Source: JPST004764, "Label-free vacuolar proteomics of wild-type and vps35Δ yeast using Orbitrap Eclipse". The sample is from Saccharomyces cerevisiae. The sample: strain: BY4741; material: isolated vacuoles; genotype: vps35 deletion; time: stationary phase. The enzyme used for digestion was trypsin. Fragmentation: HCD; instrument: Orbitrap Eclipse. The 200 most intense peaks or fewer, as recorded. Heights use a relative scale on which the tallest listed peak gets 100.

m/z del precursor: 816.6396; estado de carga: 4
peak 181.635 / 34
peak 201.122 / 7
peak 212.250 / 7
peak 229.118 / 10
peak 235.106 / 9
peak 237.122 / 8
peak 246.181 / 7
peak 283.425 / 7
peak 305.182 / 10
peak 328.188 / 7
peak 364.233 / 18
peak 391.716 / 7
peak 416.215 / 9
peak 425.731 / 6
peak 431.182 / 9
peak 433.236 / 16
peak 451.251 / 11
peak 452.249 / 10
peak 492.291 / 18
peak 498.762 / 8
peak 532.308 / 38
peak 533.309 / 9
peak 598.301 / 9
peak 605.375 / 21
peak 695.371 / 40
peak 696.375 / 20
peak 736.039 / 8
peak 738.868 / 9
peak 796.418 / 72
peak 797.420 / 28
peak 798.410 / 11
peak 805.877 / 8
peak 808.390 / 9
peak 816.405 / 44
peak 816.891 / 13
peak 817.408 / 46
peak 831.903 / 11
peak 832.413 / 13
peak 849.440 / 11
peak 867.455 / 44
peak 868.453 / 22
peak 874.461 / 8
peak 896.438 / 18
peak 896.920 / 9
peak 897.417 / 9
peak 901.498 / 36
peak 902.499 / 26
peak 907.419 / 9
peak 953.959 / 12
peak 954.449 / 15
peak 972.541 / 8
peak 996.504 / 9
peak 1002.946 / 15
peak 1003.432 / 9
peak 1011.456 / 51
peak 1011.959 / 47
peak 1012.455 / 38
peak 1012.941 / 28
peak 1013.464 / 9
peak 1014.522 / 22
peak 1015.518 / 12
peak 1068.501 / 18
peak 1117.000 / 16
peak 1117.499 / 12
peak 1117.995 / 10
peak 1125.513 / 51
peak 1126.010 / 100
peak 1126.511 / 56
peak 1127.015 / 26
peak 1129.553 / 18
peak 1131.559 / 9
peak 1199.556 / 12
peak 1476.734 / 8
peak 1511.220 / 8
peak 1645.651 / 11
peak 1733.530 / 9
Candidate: LIHQIYNSNQHQWEDDLDFATYVQGTK
Conf.: 99%
Mods: none | Monoisotopic mass: 3262.5320 Da | Mass error: -0.8 ppm | Cleavages seen: 15 of 26 | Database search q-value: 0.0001 | Protein: Spindle pole body assembly component MPS3 (MPS3, P47069) | Location: 418-444 | Order not fixed by the main ion series: L1-H3, Y6-Q12, G25-K27
Interpreted peaks: 305.182 -> y3; 433.236 -> y4; 532.308 -> y5; 695.371 -> y6; 796.418 -> y7; 867.455 -> y8; 1014.522 -> y9; 1129.553 -> y10; 364.233 -> b3; 492.291 -> b4; 605.375 -> b5; 1476.734 -> b12; 738.868 -> b12++; 831.903 -> b13++; 896.438 -> b14++; 1011.456 -> b16++; 1125.513 -> b18++; 416.215 -> y4-NH3; 849.440 -> y8-H2O; 996.504 -> y9-H2O; 498.762 -> y9-H2O++; 1002.946 -> b16-NH3++; 1117.000 -> b18-NH3++; 201.122 -> int DL-CO; 229.118 -> int DL; 533.309 -> y5 isotope; 696.375 -> y6 isotope; 797.420 -> y7 isotope; 868.453 -> y8 isotope; 1011.959 -> b16++ isotope; 1012.455 -> b16++ 2nd isotope; 1015.518 -> y9 isotope; 1117.499 -> b18-NH3++ isotope; 1117.995 -> b18-NH3++ 2nd isotope; 1126.010 -> b18++ isotope; 1126.511 -> b18++ 2nd isotope; 1127.015 -> b18++ 3rd isotope